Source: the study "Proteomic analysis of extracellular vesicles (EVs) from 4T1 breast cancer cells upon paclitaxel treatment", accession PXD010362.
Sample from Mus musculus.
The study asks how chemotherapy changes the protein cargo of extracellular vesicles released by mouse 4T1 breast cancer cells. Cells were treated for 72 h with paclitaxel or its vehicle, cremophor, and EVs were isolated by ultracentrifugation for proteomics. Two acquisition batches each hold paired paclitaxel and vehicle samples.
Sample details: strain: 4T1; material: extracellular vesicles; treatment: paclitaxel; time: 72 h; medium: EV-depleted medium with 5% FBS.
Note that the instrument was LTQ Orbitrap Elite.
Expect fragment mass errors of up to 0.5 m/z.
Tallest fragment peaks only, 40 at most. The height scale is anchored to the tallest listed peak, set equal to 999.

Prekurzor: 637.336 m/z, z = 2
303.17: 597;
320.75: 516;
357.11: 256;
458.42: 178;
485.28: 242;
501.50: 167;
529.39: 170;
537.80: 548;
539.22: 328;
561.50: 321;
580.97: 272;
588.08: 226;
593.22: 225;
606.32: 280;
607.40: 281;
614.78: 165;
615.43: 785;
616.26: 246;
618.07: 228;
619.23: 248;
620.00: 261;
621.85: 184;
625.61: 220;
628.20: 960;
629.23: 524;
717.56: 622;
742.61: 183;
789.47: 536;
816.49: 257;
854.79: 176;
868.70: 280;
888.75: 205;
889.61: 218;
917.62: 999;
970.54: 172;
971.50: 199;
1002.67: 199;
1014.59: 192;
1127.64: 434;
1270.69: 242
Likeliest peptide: no confident match
Precursor neutral mass: 1272.657 Da